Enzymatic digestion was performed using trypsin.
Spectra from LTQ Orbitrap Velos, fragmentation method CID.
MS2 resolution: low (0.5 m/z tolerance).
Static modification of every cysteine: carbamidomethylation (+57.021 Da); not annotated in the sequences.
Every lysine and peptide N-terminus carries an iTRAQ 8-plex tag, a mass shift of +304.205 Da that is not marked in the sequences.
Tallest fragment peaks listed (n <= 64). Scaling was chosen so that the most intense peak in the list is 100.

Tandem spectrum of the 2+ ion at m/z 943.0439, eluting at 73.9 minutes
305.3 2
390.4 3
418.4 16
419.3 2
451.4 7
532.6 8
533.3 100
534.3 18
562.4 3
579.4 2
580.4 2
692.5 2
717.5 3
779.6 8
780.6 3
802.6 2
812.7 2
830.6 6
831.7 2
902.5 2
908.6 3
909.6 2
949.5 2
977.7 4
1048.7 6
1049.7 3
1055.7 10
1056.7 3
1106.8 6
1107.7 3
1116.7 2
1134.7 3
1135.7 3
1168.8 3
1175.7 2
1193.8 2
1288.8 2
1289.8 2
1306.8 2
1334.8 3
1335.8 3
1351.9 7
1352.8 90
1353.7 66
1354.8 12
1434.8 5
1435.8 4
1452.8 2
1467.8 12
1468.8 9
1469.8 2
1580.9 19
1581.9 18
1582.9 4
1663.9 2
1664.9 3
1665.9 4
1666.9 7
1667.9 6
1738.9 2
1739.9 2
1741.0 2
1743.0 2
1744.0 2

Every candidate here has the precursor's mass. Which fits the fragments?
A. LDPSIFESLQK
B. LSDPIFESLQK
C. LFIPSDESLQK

The answer is A. b and y ions matched in the spectrum: 18 for A, 16 for B and 12 for C.

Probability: 0.99
Fragment matches: {"a1": 390.4, "b1": 418.4, "b1 iso1": 419.3, "y1": 451.4, "b2": 533.3, "b2 iso1": 534.3, "y2-NH3": 562.4, "y2": 579.4, "y3": 692.5, "b4": 717.5, "y4": 779.6, "y4 iso1": 780.6, "a5": 802.6, "b5": 830.6, "b5 iso1": 831.7, "y5": 908.6, "y5 iso1": 909.6, "b6": 977.7, "y6": 1055.7, "y6 iso1": 1056.7, "b7": 1106.8, "b7 iso1": 1107.7, "y7": 1168.8, "b8-H2O": 1175.7, "b8": 1193.8, "b9-H2O": 1288.8, "b9-H2O iso1": 1289.8, "b9": 1306.8, "y9-H2O": 1334.8, "y9": 1352.8, "y9 iso1": 1353.7, "b10": 1434.8, "b10 iso1": 1435.8, "y10": 1467.8, "y10 iso1": 1468.8}